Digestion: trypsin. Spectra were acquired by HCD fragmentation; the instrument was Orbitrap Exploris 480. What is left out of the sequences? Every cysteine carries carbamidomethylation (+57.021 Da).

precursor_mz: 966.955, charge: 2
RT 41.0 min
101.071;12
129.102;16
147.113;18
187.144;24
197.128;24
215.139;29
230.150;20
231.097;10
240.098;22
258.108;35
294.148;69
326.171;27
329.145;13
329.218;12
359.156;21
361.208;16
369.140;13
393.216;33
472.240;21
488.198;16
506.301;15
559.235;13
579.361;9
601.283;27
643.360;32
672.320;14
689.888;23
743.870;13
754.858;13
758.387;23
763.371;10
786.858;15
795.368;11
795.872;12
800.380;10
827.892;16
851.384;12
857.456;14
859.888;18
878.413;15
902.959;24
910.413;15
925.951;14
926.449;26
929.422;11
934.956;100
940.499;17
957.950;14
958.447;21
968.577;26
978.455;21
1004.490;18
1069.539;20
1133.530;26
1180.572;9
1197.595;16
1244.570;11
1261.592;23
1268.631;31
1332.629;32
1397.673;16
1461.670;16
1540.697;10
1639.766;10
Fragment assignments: 147.113 y1 | 294.148 y2 | 393.216 y3 | 506.301 y4 | 643.360 y5 | 758.387 y6 | 857.456 y7 | 1004.490 y8 | 1133.530 y9 | 1261.592 y10 | 1332.629 y11 | 1461.670 y12 | 795.368 y13(2+) | 859.888 y14(2+) | 910.413 y15(2+) | 215.139 b2 | 472.240 b4 | 601.283 b5 | 672.320 b6 | 800.380 b7 | 929.422 b8 | 1540.697 b13 | 1639.766 b14 | 129.102 y1-H2O | 230.150 y2-CH4SO | 329.218 y3-CH4SO | 579.361 y5-CH4SO | 1069.539 y9-CH4SO | 1197.595 y10-CH4SO | 1244.570 y10-NH3 | 1268.631 y11-CH4SO | 1397.673 y12-CH4SO | 763.371 y13-CH4SO(2+) | 786.858 y13-NH3(2+) | 827.892 y14-CH4SO(2+) | 851.384 y14-NH3(2+) | 878.413 y15-CH4SO(2+) | 197.128 b2-H2O | 326.171 b3-H2O | 187.144 a2 | 934.956 p-CH4SO(2+) | 957.950 p-H2O(2+) | 958.447 p-NH3(2+) | 231.097 int. TE | 240.098 int. EQ-H2O | 258.108 int. EQ | 329.145 int. QEA | 359.156 int. TEQ | 488.198 int. TEQE | 101.071 immonium Q | 795.872 y13(2+) isotope
Hits:
- ITEQEAQEM(ox)VDHLVM(ox)K (99%)
Elemental formula: C80H133N21O30S2
Calculated mass: 1931.8969 Da
Bonds covered: 15 of 15
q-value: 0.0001
Measured neutral mass: 1931.895 Da